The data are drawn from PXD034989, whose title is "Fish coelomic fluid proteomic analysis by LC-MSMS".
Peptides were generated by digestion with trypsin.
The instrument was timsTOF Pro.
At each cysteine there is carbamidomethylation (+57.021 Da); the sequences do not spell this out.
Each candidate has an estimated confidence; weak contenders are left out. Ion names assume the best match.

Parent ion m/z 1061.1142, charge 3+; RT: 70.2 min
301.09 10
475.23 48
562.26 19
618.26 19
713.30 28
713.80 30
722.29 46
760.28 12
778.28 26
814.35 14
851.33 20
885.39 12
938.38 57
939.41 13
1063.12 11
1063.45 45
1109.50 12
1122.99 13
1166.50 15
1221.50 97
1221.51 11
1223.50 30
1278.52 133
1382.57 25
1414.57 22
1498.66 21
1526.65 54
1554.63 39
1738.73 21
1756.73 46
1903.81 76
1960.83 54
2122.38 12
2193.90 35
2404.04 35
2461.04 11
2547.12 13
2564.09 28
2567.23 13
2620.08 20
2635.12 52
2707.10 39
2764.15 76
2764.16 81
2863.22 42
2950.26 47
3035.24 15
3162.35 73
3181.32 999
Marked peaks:
- y4, 475.23
- y5, 562.26
- y6, 722.29
- y7, 851.33
- y8, 938.38
- y10, 1221.50
- y11, 1278.52
- y12^2, 713.30
- y13, 1554.63
- y18, 2193.90
- y20, 2404.04
- y21, 2564.09
- y22, 2635.12
- y23, 2764.16
- y23^2, 1382.57
- y24, 2863.22
- y25, 2950.26
- b6, 618.26
- b7, 778.28
- b13, 1526.65
- b14^2, 814.35
- b15, 1756.73
- b16, 1903.81
- b17, 1960.83
- b22, 2620.08
- b23, 2707.10
- b26, 3035.24
- b3-H2O, 301.09
- b7-H2O, 760.28
- b15-H2O, 1738.73
- b21-H2O^2, 1221.51
- a13, 1498.66
- parent, 3181.32
- y12^2 M+1, 713.80
Possible identities:
- ACSVEACPIHCQLTEFGPWSECSPCAK, probability 0.99
Modified residues: only the fixed ones | Calculated mass: 3180.3232 Da | Precursor mass error: -0.8 ppm | Explained intensity: 86% | Bonds covered: 18 of 26 | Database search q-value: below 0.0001 | Observed mass: 3180.321 Da | Order not fixed by the main ion series: A1-C2, P8-I9, H10-L13, P18-W19, P24-A26